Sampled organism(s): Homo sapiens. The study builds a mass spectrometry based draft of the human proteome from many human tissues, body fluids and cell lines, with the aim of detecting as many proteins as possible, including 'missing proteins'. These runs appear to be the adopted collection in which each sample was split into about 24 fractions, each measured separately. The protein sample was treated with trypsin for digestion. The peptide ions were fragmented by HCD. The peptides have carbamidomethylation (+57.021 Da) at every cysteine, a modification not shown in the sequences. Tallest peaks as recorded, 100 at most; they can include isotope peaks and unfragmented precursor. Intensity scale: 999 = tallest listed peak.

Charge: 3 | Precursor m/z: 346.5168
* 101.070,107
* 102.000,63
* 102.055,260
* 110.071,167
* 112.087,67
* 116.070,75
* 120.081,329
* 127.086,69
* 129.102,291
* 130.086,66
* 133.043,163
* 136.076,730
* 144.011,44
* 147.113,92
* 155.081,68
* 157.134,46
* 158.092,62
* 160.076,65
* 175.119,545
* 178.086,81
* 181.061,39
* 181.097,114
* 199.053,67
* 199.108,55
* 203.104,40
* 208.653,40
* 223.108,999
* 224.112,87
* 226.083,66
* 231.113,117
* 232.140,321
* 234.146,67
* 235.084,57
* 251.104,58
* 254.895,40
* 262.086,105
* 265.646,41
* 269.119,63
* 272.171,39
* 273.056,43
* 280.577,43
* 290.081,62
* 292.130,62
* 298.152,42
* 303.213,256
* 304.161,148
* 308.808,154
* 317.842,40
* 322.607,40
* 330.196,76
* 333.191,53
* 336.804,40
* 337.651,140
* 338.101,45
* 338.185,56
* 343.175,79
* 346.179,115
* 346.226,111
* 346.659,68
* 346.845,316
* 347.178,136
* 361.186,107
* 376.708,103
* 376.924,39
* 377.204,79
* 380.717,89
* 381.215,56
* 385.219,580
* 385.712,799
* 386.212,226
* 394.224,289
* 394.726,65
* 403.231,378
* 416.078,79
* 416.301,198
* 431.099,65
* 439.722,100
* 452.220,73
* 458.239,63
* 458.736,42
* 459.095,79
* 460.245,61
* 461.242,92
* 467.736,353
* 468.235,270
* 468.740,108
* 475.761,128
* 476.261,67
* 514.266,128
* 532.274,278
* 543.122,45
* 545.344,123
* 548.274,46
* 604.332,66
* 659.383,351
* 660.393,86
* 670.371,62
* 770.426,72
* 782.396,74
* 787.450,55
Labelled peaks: y1 +R (175.119) | y2 +K (303.213) | y3 +I (416.301) | y3++ (208.653) | y4 +E (545.344) | y5 +N (659.383) | y5++ (330.196) | y6 +Q (787.450) | y6++ (394.224) | y7++ +Y (475.761) | b2 +SY (251.104) | y1-NH3 (158.092) | y6-NH3 (770.426) | y6-H2O++ (385.219) | y6-NH3++ (385.712) | a2 (223.108) | internal YQ (292.130) | Q immonium (101.070) | E immonium (102.055) | R-NH3 immonium (112.087) | Y immonium (136.076) | a2 M+1 (224.112) | y6-NH3++ M+1 (386.212) | y6++ M+1 (394.726) | y7++ M+1 (476.261)
Rank 1: SYQNEIKR, probability 0.99
Modified residues: none; Formula: C44H72N14O15; Precursor mass error: -1.5 ppm; Cleavages seen: 7 of 7; Source protein: Nesprin-2 (SYNE2, Q8WXH0); Residues: 4637-4644; Order not fixed by the main ion series: none